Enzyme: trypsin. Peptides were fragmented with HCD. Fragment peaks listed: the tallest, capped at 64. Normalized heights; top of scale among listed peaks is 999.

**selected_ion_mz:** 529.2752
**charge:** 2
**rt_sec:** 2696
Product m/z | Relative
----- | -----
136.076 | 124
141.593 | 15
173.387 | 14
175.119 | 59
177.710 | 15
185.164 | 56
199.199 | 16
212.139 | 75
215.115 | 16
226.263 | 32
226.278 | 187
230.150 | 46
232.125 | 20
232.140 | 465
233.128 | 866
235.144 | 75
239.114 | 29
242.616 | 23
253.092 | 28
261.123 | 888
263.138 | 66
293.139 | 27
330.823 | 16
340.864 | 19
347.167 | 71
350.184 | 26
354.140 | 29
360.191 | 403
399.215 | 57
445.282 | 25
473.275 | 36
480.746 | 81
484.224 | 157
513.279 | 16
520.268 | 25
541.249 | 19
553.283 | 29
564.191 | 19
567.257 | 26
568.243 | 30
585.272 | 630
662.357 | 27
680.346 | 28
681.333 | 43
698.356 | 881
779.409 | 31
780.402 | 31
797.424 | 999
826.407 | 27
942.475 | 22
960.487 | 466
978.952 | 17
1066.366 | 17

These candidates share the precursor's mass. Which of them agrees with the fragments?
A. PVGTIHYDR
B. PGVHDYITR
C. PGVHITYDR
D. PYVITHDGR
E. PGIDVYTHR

D

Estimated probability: 99%
Ions assigned: 175.119 = y1, 232.140 = y2, 347.167 = y3, 484.224 = y4, 242.616 = y4++, 585.272 = y5, 293.139 = y5++, 698.356 = y6, 797.424 = y7, 399.215 = y7++, 960.487 = y8, 480.746 = y8++, 261.123 = b2, 360.191 = b3, 473.275 = b4, 826.407 = b7, 215.115 = y2-NH3, 567.257 = y5-H2O, 568.243 = y5-NH3, 680.346 = y6-H2O, 681.333 = y6-NH3, 779.409 = y7-H2O, 780.402 = y7-NH3, 942.475 = y8-H2O, 233.128 = a2, 445.282 = a4, 520.268 = precursor-H2O++, 235.144 = internal-YV-CO, 239.114 = internal-TH, 253.092 = internal-HD, 263.138 = internal-YV, 354.140 = internal-THD, 136.076 = imm Y